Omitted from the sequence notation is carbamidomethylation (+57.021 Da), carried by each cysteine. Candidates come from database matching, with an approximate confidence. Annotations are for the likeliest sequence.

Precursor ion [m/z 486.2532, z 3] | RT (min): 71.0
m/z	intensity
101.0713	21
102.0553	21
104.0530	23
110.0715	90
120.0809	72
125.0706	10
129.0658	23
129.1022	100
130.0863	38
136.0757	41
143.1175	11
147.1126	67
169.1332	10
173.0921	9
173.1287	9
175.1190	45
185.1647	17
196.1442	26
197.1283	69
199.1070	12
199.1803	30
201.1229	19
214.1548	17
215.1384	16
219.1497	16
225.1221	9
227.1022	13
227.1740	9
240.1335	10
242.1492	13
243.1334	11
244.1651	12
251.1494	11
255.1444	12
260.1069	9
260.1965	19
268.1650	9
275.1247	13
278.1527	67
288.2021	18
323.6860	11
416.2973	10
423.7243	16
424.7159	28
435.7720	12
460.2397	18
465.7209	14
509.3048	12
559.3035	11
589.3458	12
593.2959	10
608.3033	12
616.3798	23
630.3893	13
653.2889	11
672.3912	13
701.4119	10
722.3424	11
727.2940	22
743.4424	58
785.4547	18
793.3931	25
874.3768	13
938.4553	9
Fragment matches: 147.11 y1 +K; 278.15 y2 +M; 593.30 y5 +VTD; 722.34 y6 +Q(+0.98); 465.72 y8++ +HA; 608.30 y11++ +ATL; 242.15 b2 +QI; 129.10 y1-H2O; 130.09 y1-NH3; 225.12 b2-NH3; 509.30 b5-H2O; 323.69 b6-H2O++; 423.72 b8-H2O++; 101.07 a1; 214.15 a2; 104.05 imm. M; 110.07 imm. H
Possible sequences:
* QIATLHAQ(+0.98)VTDMK (firm)
PTMs: deamidation on Q8
Formula: C62H105N17O21S
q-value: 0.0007
Taxon: Mus musculus
Measured neutral mass: 1455.738 Da
Residues whose order the peaks leave open: Q1-I2, A3-L5, H6-A7, V9-D11

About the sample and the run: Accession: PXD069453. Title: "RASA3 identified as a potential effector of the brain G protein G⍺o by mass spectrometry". Source organism: Mus musculus. Experimental condition: material: whole brain lysate immunoprecipitate; treatment: control IgG IP; extract: gel plug in-gel tryptic digest. Digestion enzyme: trypsin. The fragmentation method was HCD, and the measurements were made on Q Exactive Plus.